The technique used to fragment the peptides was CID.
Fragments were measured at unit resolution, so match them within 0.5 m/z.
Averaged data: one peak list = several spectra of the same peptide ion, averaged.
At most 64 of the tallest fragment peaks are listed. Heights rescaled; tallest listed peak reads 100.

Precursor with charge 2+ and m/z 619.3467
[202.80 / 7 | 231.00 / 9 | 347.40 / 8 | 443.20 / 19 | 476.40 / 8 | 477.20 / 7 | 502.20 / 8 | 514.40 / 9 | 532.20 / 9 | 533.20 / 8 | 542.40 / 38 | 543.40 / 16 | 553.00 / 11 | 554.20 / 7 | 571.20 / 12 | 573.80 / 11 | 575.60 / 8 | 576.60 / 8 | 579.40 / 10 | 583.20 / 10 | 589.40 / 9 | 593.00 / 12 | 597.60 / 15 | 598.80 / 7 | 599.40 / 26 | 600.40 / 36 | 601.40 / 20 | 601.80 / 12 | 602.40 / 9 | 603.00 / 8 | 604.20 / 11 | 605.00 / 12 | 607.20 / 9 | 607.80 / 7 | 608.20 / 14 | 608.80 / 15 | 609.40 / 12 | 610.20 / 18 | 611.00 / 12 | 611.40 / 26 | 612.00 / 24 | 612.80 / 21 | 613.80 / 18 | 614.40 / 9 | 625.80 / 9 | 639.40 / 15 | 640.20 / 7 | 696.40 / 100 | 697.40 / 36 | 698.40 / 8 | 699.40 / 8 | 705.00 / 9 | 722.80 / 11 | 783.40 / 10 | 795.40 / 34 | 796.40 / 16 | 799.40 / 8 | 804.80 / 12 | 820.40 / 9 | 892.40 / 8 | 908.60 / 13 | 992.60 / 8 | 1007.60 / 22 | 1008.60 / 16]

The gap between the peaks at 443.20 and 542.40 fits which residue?
That is a gap of 99.20, so it matches valine (V) (residue mass 99.07).

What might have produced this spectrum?
MVVLVGYETVK, probability 99%

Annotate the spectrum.
| m/z | ion |
|---|---|
| 347.40 | y3 +TVK |
| 476.40 | y4 +E |
| 639.40 | y5 +Y |
| 696.40 | y6 +G |
| 795.40 | y7 +V |
| 908.60 | y8 +L |
| 1007.60 | y9 +V |
| 443.20 | b4 |
| 542.40 | b5 +V |
| 599.40 | b6 +G |
| 992.60 | b9 +YET |
| 514.40 | a5 |
| 543.40 | b5 isotope |
| 697.40 | y6 isotope |
| 796.40 | y7 isotope |
| 1008.60 | y9 isotope |

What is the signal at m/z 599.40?
The m/z 599.40 peak is b6, meaning the first 6 residues (MVVLVG), charge 1+.

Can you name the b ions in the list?
b4, b5, b6 and b9.

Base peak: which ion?
Ion y6 is the peak at m/z 696.40: the last 6 residues (GYETVK), charge 1+.

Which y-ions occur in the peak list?
y3, y4, y5, y6, y7, y8 and y9.